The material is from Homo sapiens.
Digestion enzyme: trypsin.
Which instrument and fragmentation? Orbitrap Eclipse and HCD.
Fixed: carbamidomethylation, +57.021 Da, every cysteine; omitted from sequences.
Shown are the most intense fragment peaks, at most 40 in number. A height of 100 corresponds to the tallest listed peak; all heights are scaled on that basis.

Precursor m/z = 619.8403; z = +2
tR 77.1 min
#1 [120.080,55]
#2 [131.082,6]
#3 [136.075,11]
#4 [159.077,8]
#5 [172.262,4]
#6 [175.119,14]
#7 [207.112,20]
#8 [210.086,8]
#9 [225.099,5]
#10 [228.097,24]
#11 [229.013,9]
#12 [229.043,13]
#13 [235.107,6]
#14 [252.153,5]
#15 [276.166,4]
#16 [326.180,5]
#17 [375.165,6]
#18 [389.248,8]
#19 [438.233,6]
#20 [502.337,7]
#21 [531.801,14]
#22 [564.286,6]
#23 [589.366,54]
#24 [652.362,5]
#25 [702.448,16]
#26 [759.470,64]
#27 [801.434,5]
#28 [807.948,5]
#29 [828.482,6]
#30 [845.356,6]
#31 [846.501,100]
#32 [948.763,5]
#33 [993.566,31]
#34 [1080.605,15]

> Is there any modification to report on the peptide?
No modifications to list.

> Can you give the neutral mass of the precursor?
1237.666 Da, obtained as 2 × (m/z − 1.00728).

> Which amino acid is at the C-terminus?
Arginine [R].

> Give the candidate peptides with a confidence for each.
ASSFSGISILTR (confidence 0.99)

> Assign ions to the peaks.
y1 at 175.119; y2 at 276.166; y3 at 389.248; y4 at 502.337; y5 at 589.366; y6 at 702.448; y7 at 759.470; y8 at 846.501; y9 at 993.566; y10 at 1080.605; b2 at 159.077; y8-H2O at 828.482; y10-H2O++ at 531.801; b3-H2O at 228.097; b4-H2O at 375.165; a2 at 131.082; int(SF-CO) at 207.112; int(SF) at 235.107; imm. F at 120.080

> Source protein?
R3H domain-containing protein 2 (R3HDM2, Q9Y2K5), residues 347 to 358.

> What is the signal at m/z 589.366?
The signal at m/z 589.366 is annotated y5: the last 5 residues (SILTR), charge 1+.

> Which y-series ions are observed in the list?
y1, y2, y3, y4, y5, y6, y7, y8, y9 and y10.

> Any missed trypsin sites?
Missed sites: 0.